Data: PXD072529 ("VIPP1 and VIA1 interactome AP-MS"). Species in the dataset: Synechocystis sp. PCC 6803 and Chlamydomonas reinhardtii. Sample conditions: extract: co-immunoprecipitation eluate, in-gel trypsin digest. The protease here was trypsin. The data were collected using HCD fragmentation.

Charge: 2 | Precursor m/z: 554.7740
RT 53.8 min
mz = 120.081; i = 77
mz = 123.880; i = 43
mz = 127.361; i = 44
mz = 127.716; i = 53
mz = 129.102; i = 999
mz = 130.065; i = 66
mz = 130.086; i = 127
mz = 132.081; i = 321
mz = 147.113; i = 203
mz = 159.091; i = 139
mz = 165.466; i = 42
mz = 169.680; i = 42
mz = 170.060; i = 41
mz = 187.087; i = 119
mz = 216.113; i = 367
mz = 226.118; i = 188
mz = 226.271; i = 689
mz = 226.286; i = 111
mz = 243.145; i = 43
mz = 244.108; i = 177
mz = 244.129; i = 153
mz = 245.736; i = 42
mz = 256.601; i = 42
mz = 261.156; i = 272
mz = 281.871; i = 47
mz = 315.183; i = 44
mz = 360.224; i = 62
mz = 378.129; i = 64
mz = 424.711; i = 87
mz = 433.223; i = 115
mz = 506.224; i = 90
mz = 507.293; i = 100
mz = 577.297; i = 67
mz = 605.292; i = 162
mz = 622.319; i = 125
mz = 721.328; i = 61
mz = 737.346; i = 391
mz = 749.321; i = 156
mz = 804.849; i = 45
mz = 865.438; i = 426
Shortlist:
1. GWKDDFVNK - firm, 99%
Formula: C51H73N13O15
Explained intensity: 69%
Bonds covered: 7 of 8
Measured neutral mass: 1107.533 Da
Cleavage: one end was not made by the enzyme
Residues the ladder does not order: G1-W2
Ions assigned: 147.11 [y1], 261.16 [y2], 360.22 [y3], 507.29 [y4], 622.32 [y5], 737.35 [y6], 865.44 [y7], 433.22 [y7++], 244.11 [b2], 749.32 [b6], 129.10 [y1-H2O], 130.09 [y1-NH3], 243.15 [y2-H2O], 244.13 [y2-NH3], 605.29 [y5-NH3], 424.71 [y7-NH3++], 216.11 [a2], 721.33 [a6], 315.18 [WK internal], 378.13 [DDF internal], 506.22 [KDDF internal], 120.08 [imm F], 159.09 [imm W]